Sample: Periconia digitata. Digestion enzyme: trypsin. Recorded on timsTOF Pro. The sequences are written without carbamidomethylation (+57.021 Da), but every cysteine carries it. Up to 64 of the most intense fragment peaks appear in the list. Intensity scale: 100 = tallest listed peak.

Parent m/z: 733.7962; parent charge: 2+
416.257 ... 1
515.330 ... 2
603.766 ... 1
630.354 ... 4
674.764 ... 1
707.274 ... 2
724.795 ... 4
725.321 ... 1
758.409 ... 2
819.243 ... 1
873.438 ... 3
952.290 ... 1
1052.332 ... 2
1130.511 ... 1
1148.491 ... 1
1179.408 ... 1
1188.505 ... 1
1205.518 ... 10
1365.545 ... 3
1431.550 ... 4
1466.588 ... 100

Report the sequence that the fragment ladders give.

The neutral mass of the precursor (m/z 733.7962, 2+) is 1465.578 Da.

y ladder, starting at 19.018 for water plus a proton, read from the C-terminus:
y? 416.257: +397.239 = a gap, left open
y? 515.330: +99.073 = V
y? 630.354: +115.024 = D
y? 758.409: +128.055 = Q
y? 873.438: +115.029 = D
y? 1148.491: +275.053 = a gap that may be C(+57.02) + D (this step gives no order)
y? 1205.518: +57.027 = G
y? 1365.545: +160.027 = C(+57.02)
From the final y ion to the full peptide (MH+): 101.04 = T

With a proton (1.007) as the starting point, the b ladder from the N-terminus reads:
b? 952.290: +951.283 = a gap, left open
b? 1179.408: +227.118 = a gap that may be L/I + N, or Q + V (this step gives no order)
What remains between the final b ion and the whole peptide (MH+, less water)? 269.17 = a gap that may be L/I + R (this step gives no order)

Across the two ladders, b 1179.408 to the complement of y 416.257: 128.07 = Q

Partial sequence: TCG{275.053}DQDVQ{269.17}.

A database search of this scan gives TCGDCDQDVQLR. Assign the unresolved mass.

- DC(+57.02): calculated 275.058, observed 275.053
- LR: calculated 269.185, observed 269.17
Calculated mass 1465.593 Da; observed 1465.578 Da.

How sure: secure, 99%
Ion assignments:
416.26  y3
515.33  y4
630.35  y5
674.76  y11-NH3 2+
724.80  precursor-H2O 2+
758.41  y6
819.24  b7-H2O
873.44  y7
952.29  b8
1148.49  y9
1179.41  b10
1188.51  y10-NH3
1205.52  y10
1365.55  y11
1466.59  precursor